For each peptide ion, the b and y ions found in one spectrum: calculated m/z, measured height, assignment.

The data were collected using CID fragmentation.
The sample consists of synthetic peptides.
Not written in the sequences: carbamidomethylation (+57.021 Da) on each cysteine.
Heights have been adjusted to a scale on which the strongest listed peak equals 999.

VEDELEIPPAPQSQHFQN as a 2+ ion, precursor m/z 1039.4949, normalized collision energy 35
344.145 (3) [b3] 473.188 (4) [b4] 545.247 (3) [y4] 577.273 (1) [y10^2] 586.272 (17) [b5]
625.799 (11) [y11^2] 673.305 (1) [y5] 682.341 (1) [y12^2] 715.314 (80) [b6] 746.863 (1) [y13^2]
760.337 (8) [y6] 803.405 (6) [y14^2] 828.399 (305) [b7] 867.926 (4) [y15^2] 888.396 (1) [y7]
909.439 (1) [b16^2] 925.439 (11) [y16^2] 925.451 (11) [b8] 973.468 (47) [b17^2] 985.449 (84) [y8]
989.961 (5) [y17^2] 1022.504 (6) [b9] 1056.486 (6) [y9] 1093.541 (42) [b10] 1153.538 (11) [y10]
1250.591 (999) [y11] 1318.652 (4) [b12] 1363.675 (32) [y12] 1405.685 (1) [b13] 1492.718 (12) [y13]
1533.743 (1) [b14] 1605.802 (1) [y14] 1670.802 (2) [b15] 1817.870 (3) [b16] 1849.871 (1) [y16]

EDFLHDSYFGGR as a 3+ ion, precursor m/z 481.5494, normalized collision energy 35
145.085 (1) [y3^2] 175.119 (18) [y1] 218.619 (314) [y4^2] 232.140 (41) [y2] 245.077 (13) [b2]
289.162 (728) [y3] 300.150 (72) [y5^2] 321.648 (1) [b5^2] 343.666 (8) [y6^2] 379.161 (2) [b6^2]
392.145 (9) [b3] 401.180 (7) [y7^2] 422.677 (5) [b7^2] 436.230 (999) [y4] 469.709 (247) [y8^2]
504.209 (45) [b8^2] 505.229 (6) [b4] 526.251 (43) [y9^2] 577.743 (28) [b9^2] 599.294 (126) [y5]
599.786 (126) [y10^2] 634.765 (1) [b11^2] 642.288 (2) [b5] 657.299 (8) [y11^2] 686.326 (7) [y6]
757.315 (3) [b6] 801.353 (3) [y7] 844.347 (3) [b7] 1007.411 (10) [b8]

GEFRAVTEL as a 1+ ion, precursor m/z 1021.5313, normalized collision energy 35
334.140 (2) [b3] 362.192 (1) [y3] 461.261 (2) [y4] 490.241 (50) [b4] 532.298 (1) [y5]
561.278 (16) [b5] 660.346 (24) [b6] 688.399 (13) [y6] 761.394 (18) [b7] 835.467 (999) [y7]
890.437 (197) [b8] 964.510 (2) [y8]

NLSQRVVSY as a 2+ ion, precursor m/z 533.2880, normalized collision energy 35
182.081 (153) [y1] 228.134 (163) [b2] 269.113 (663) [y2] 300.167 (2) [b5^2] 312.179 (1) [y5^2]
315.166 (32) [b3] 349.701 (12) [b6^2] 368.182 (73) [y3] 399.235 (70) [b7^2] 419.725 (32) [y7^2]
442.751 (292) [b8^2] 467.250 (31) [y4] 476.267 (30) [y8^2] 599.326 (43) [b5] 623.351 (49) [y5]
698.394 (155) [b6] 751.410 (93) [y6] 797.463 (999) [b7] 838.442 (561) [y7] 884.495 (176) [b8]
951.526 (3) [y8]

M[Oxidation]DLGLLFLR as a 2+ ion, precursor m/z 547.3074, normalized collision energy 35
175.119 (69) [y1] 263.070 (282) [b2] 288.203 (172) [y2] 331.223 (6) [y5^2] 376.154 (519) [b3]
416.276 (36) [y7^2] 433.175 (110) [b4] 435.271 (469) [y3] 473.790 (12) [y8^2] 659.343 (203) [b6]
661.440 (174) [y5] 718.461 (999) [y6] 806.412 (103) [b7] 831.545 (256) [y7] 919.496 (74) [b8]
946.572 (57) [y8]

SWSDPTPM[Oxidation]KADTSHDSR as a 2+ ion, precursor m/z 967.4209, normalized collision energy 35
274.119 (6) [b2] 361.151 (1) [b3] 377.178 (18) [y3] 444.694 (4) [y8^2] 476.178 (30) [b4]
508.741 (7) [y9^2] 514.237 (24) [y4] 559.253 (17) [b10^2] 573.230 (4) [b5] 601.269 (66) [y5]
616.766 (4) [b11^2] 630.786 (270) [y11^2] 667.290 (20) [b12^2] 674.278 (64) [b6] 681.309 (16) [y12^2]
702.317 (395) [y6] 710.806 (3) [b13^2] 729.836 (999) [y13^2] 771.331 (17) [b7] 779.336 (13) [b14^2]
787.349 (44) [y14^2] 817.344 (108) [y7] 830.865 (78) [y15^2] 836.849 (15) [b15^2] 880.365 (2) [b16^2]
888.381 (173) [y8] 918.366 (45) [b8] 1016.476 (63) [y9] 1046.461 (17) [b9] 1117.498 (21) [b10]
1163.511 (12) [y10] 1232.525 (217) [b11] 1260.564 (156) [y11] 1333.573 (16) [b12] 1361.611 (15) [y12]
1420.605 (4) [b13] 1458.664 (55) [y13] 1557.664 (14) [b14] 1573.691 (5) [y14] 1660.723 (6) [y15]
1672.691 (176) [b15] 1759.723 (5) [b16]

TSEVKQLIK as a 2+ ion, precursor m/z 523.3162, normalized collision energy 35
147.113 (17) [y1] 189.087 (150) [b2] 260.197 (170) [y2] 315.221 (6) [y5^2] 318.130 (289) [b3]
337.179 (13) [b6^2] 364.755 (115) [y6^2] 373.281 (103) [y3] 393.721 (42) [b7^2] 417.198 (250) [b4]
429.276 (332) [y7^2] 450.263 (25) [b8^2] 472.792 (847) [y8^2] 501.340 (866) [y4] 545.293 (42) [b5]
629.434 (770) [y5] 673.352 (135) [b6] 728.503 (999) [y6] 786.436 (423) [b7] 857.545 (450) [y7]
899.520 (889) [b8] 944.578 (40) [y8]

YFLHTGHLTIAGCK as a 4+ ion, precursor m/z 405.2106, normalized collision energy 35
147.113 (83) [y1] 154.075 (3) [y2^2] 182.586 (11) [y3^2] 218.105 (198) [y4^2] 274.647 (316) [y5^2]
281.145 (127) [b4^2] 286.142 (16) [b7^3] 300.497 (8) [y8^3] 307.143 (35) [y2] 311.139 (240) [b2]
323.836 (33) [b8^3] 325.171 (78) [y6^2] 353.187 (30) [y10^3] 357.519 (867) [b9^3] 360.179 (37) [b6^2]
364.165 (496) [y3] 381.713 (86) [y7^2] 395.213 (203) [b10^3] 398.873 (242) [y11^3] 418.893 (26) [b11^3]
428.709 (173) [b7^2] 435.202 (999) [y4] 436.568 (864) [y12^3] 437.900 (51) [b12^3] 450.242 (29) [y8^2]
478.753 (66) [y9^2] 485.251 (813) [b8^2] 485.591 (813) [y13^3] 529.277 (251) [y10^2] 535.775 (885) [b9^2]
548.286 (597) [y5] 561.282 (39) [b4] 592.317 (264) [b10^2] 597.806 (47) [y11^2] 627.835 (19) [b11^2]
649.334 (50) [y6] 654.348 (11) [y12^2] 656.346 (30) [b12^2] 662.330 (6) [b5] 719.351 (2) [b6]
762.418 (4) [y7] 856.410 (18) [b7]